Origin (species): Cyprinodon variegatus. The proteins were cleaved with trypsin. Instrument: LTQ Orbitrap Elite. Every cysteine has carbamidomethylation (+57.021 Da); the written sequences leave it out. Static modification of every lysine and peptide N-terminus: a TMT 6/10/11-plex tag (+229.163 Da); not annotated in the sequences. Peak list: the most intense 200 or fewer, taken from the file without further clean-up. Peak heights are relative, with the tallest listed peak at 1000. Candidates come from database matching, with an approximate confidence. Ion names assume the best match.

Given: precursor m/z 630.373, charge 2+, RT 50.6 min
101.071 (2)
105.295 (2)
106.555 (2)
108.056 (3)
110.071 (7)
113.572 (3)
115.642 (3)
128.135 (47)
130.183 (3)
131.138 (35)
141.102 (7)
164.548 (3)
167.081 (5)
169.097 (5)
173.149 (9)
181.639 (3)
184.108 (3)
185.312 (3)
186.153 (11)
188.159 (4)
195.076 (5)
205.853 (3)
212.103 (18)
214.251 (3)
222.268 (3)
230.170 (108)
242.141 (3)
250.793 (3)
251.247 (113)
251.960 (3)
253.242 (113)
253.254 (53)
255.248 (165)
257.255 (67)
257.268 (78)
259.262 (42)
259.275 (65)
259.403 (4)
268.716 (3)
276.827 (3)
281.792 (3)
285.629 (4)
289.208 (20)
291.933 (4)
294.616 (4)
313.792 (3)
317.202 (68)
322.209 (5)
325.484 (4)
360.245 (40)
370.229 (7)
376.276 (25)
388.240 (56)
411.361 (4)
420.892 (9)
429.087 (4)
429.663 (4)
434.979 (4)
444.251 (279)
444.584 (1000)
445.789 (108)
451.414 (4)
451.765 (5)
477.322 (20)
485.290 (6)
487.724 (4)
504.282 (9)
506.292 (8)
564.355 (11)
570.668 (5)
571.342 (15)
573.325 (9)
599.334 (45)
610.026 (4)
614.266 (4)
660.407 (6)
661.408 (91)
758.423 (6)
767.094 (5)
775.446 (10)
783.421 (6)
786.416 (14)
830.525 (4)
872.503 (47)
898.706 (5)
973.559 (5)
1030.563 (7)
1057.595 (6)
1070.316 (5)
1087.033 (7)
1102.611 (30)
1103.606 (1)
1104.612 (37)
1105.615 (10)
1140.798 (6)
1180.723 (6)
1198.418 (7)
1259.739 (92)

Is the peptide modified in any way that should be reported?
No reportable modification.

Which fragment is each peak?
- 376.276: y1 +K
- 477.322: y2 +T
- 564.355: y3 +S
- 661.408: y4 +P
- 775.446: y5 +N
- 872.503: y6 +P
- 317.202: b1 +S
- 388.240: b2 +A
- 485.290: b3 +P
- 599.334: b4 +N
- 783.421: b6 +PS
- 758.423: y5-17
- 370.229: b2-18
- 289.208: a1
- 360.245: a2
- 571.342: a4
- 1259.739: precursor
- 230.170: intact tag
- 128.135: reporter
- 131.138: reporter

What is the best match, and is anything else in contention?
{"SAPNPSTK": "99%"}

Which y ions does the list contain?
y1, y2, y3, y4, y5 and y6.

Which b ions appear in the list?
b1, b2, b3, b4 and b6.